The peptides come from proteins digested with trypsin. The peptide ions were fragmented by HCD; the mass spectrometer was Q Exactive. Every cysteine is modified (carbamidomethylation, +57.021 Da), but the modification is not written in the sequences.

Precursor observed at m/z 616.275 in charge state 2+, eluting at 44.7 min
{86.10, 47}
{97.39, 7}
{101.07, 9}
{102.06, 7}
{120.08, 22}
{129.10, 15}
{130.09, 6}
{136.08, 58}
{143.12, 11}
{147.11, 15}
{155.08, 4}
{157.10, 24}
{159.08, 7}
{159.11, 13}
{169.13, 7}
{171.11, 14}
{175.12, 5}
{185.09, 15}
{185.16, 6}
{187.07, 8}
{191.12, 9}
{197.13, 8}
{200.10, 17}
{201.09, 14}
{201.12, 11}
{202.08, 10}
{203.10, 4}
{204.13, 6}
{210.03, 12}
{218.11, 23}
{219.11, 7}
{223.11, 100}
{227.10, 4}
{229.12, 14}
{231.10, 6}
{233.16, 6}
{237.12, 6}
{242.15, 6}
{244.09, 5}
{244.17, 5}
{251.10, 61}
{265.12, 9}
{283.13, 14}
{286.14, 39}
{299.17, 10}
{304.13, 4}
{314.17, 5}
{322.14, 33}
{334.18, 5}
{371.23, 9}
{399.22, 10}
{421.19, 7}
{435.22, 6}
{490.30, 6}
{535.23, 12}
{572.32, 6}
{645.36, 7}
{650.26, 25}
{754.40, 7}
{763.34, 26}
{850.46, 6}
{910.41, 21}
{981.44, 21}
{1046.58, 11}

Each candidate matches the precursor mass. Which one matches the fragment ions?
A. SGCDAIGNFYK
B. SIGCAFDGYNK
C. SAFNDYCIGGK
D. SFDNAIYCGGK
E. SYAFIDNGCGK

E; SYAFIDNGCGK. Compare the matched b and y ions: 1 for A, 2 for B, 3 for C, 3 for D and 10 for E.

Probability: 0.99
Interpreted peaks:
- 86.10: imm(L/I)
- 120.08: imm(F)
- 129.10: y1-H2O
- 130.09: y1-NH3
- 136.08: imm(Y)
- 147.11: y1
- 191.12: int(AF-CO)
- 201.12: int(ID-CO)
- 204.13: y2
- 219.11: int(AF)
- 223.11: a2
- 229.12: int(ID)
- 251.10: b2
- 304.13: b3-H2O
- 322.14: b3
- 421.19: y4
- 535.23: y5
- 650.26: y6
- 763.34: y7
- 910.41: y8
- 981.44: y9